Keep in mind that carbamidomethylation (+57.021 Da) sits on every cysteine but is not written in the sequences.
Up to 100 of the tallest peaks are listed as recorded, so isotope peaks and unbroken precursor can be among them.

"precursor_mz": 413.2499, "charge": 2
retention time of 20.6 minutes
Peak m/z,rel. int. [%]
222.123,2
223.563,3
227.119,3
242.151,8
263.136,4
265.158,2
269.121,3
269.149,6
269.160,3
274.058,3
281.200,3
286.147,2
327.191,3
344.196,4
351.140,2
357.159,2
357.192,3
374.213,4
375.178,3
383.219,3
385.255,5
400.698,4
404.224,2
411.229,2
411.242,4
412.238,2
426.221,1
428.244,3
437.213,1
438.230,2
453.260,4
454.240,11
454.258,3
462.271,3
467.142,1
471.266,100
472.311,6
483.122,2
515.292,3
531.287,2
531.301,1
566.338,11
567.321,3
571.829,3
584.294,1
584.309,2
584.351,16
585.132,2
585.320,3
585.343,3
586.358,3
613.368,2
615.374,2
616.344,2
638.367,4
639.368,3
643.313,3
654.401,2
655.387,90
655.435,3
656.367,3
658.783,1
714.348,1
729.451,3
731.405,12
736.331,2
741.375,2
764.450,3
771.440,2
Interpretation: AVALPAGAR [very strong]
Chemical formula: C36H64N12O10
Calculated monoisotopic mass: 824.4868 Da
Mass error: -1.9 ppm
Share of listed intensity explained: 58%
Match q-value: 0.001
Source protein: Aminoacyl peptidase (CCNA_02753, A0A0H3C9W9)
Protein's organism: Caulobacter vibrioides
Labelled peaks: 242.15: b3, 286.15: y3-NH3, 374.21: y4, 454.24: y5-NH3, 471.27: y5, 567.32: y6-NH3, 584.35: y6, 638.37: y7-NH3, 639.37: y7-NH3 isotope, 655.39: y7

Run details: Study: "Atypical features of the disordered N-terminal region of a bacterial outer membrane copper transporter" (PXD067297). The analysed material came from Caulobacter vibrioides NA1000. Sample details: strain: NA1000; medium: PYE. For digestion, trypsin was used. Acquired on timsTOF Pro.